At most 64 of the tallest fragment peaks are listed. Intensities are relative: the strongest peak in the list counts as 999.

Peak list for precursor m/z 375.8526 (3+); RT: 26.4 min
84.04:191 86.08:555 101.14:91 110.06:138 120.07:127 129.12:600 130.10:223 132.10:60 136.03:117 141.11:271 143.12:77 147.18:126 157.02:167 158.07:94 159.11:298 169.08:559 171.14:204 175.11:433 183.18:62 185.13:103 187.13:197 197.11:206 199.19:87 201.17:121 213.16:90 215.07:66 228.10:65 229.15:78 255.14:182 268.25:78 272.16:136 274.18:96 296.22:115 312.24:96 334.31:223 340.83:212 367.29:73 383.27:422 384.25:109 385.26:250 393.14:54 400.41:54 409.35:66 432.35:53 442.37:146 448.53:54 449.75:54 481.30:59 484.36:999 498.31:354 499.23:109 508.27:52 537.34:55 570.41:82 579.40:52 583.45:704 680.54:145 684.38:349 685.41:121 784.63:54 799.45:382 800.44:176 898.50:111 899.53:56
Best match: AGVVDWDAHR (secure, 99%)
Mass error: -0.3 ppm | Matched intensity: 35% | Observed mass: 1124.536 Da | Residues the ladder does not order: A1-G2
Fragment annotation: {"129.12": "b2", "175.11": "y1", "383.27": "y3", "799.45": "y6", "498.31": "y4", "684.38": "y5", "159.11": "imm(W)", "800.44": "y6+i", "442.37": "b5", "110.06": "imm(H)", "685.41": "y5+i", "898.50": "y7", "384.25": "y3+i", "312.24": "y2", "101.14": "a2", "228.10": "b3", "481.30": "y4-NH3", "899.53": "y7+i", "400.41": "y6^2", "449.75": "y7^2"}

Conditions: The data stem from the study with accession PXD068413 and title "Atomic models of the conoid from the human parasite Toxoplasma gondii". Biological source: Toxoplasma gondii. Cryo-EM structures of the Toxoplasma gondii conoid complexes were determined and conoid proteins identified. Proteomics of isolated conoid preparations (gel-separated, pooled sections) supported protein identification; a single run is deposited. Digestion protease: trypsin. The mass spectrometer was Orbitrap Eclipse. MS2 resolution: low (0.5 m/z tolerance).